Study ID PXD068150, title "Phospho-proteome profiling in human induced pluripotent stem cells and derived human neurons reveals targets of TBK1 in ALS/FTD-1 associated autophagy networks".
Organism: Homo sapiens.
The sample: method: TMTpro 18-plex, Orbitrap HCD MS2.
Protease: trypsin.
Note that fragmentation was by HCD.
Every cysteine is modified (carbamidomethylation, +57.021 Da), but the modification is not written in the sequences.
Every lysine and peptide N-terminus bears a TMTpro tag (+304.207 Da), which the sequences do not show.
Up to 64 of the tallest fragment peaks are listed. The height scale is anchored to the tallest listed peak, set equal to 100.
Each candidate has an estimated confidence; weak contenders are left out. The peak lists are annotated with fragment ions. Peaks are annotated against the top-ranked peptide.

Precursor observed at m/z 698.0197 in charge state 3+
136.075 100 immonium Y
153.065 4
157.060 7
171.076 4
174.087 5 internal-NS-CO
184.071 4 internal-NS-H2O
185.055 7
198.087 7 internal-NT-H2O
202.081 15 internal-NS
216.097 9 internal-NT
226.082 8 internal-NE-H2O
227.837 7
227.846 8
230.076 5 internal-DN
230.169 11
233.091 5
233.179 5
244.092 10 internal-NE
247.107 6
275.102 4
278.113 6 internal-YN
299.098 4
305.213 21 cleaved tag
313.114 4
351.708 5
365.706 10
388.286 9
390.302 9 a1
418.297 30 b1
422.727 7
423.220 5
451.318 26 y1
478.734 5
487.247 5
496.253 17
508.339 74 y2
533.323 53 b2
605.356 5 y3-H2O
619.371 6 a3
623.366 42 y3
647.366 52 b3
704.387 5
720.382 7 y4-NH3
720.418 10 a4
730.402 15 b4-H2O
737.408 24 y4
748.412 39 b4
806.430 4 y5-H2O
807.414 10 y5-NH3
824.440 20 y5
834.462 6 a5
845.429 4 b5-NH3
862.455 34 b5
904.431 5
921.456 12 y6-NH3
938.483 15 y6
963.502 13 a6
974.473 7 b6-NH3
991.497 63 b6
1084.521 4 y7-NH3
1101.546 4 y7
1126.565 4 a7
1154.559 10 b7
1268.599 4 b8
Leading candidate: LDNTNEYNSNDGK
Confidence: 99%
Runners-up: none
Modified residues: only the fixed ones; Calculated mass: 2091.0366 Da; Precursor mass error: +0.3 ppm; Bond coverage: 12 of 12; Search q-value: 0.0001; Species: Homo sapiens; Order not shown by the fragments: none